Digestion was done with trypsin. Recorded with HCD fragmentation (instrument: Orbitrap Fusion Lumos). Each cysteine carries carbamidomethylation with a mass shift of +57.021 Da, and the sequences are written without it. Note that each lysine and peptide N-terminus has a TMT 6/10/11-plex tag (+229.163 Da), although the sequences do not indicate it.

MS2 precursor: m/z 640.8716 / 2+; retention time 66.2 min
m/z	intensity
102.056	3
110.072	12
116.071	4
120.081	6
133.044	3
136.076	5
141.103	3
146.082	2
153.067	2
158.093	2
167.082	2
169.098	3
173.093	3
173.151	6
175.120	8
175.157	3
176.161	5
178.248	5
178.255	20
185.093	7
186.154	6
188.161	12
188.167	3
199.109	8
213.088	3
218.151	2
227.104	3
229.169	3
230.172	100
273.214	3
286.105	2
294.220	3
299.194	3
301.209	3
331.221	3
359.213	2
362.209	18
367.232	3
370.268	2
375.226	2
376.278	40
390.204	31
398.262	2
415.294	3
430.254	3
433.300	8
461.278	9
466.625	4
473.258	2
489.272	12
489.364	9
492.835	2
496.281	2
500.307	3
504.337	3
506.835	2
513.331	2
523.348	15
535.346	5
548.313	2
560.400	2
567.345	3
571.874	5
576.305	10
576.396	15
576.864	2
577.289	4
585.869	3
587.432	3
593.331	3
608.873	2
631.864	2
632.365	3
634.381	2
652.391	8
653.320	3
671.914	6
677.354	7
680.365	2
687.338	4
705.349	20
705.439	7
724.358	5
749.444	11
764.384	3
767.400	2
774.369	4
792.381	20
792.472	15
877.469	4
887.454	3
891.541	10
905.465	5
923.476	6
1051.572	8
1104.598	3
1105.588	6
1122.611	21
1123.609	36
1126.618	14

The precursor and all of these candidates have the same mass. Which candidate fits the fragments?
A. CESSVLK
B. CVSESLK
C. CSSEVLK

Result: B, CVSESLK.

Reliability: very high
Explained peaks: 230.172 [intact tag], 376.278 [y1], 390.204 [b1], 705.349 [b4], 792.381 [b5], 362.209 [a1], 576.396 [y3], 792.472 [y5], 489.272 [b2], 576.305 [b3], 891.541 [y6], 489.364 [y2], 461.278 [a2], 677.354 [a4], 705.439 [y4], 905.465 [b6], 877.469 [a6], 774.369 [b5-H2O], 687.338 [b4-H2O], 133.044 [immonium C(cam)], 102.056 [immonium E], 764.384 [a5], 887.454 [b6-H2O], 632.365 [precursor-NH3^2+], 631.864 [precursor-H2O^2+], 548.313 [a3]